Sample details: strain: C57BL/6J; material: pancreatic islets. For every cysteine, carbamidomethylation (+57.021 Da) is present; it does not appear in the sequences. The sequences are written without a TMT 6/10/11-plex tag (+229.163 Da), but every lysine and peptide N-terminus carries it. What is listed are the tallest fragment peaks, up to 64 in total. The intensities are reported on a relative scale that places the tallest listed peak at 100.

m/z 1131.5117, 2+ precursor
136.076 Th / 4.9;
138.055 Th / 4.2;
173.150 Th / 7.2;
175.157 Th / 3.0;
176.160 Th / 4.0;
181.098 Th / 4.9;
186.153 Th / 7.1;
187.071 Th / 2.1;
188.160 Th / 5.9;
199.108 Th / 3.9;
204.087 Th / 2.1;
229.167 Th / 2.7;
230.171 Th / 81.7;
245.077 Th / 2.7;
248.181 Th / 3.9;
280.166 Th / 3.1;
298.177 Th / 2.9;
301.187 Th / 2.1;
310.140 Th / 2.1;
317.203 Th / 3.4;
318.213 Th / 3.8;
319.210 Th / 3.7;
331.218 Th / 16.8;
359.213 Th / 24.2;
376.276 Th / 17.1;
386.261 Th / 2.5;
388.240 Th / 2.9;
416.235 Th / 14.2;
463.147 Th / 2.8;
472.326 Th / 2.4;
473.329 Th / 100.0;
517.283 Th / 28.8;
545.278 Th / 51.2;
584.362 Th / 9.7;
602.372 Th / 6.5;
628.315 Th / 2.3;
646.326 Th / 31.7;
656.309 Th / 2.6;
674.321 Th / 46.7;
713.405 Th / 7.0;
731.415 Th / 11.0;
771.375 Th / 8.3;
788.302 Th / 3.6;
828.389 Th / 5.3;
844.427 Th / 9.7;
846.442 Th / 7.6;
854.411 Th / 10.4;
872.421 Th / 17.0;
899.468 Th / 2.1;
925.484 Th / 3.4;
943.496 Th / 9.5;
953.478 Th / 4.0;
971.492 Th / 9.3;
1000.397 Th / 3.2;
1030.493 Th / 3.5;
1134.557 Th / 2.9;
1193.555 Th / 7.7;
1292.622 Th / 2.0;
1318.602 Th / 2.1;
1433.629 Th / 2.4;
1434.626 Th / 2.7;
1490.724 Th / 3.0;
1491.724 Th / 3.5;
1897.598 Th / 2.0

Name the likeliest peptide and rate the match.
{"EGEEPTVYS(ph)DDEEPK": 0.99}

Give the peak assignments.
imm Y: 136.076
internal PT-H2O: 181.098
internal GE: 187.071
internal PT: 199.108
cleaved tag: 230.171
internal DE: 245.077
internal PTV-H2O: 280.166
internal PTV: 298.177
a1: 331.218
b1: 359.213
y1: 376.276
a2: 388.240
b2: 416.235
y2: 473.329
a3: 517.283
b3: 545.278
y3-H2O: 584.362
y3: 602.372
a4: 646.326
b4-H2O: 656.309
b4: 674.321
y4-H2O: 713.405
y4: 731.415
b5: 771.375
a6: 844.427
y5: 846.442
b6-H2O: 854.411
b6: 872.421
a7: 943.496
b7-H2O: 953.478
b7: 971.492
y7-H3PO4: 1030.493
b8: 1134.557
y8-H3PO4: 1193.555
y9-H3PO4: 1292.622
b10-H3PO4: 1318.602
b11-H3PO4: 1433.629
b11-H3PO4 M+1: 1434.626
y11-H3PO4: 1490.724
y11-H3PO4 M+1: 1491.724

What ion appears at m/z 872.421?
Ion: b6. m/z: 872.421. Corresponds to the first 6 residues (EGEEPT), charge 1+.

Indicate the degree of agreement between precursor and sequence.
Theory gives m/z 1131.5088; the error is then +2.6 ppm.

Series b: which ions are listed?
b1, b2, b3, b4, b5, b6, b7 and b8.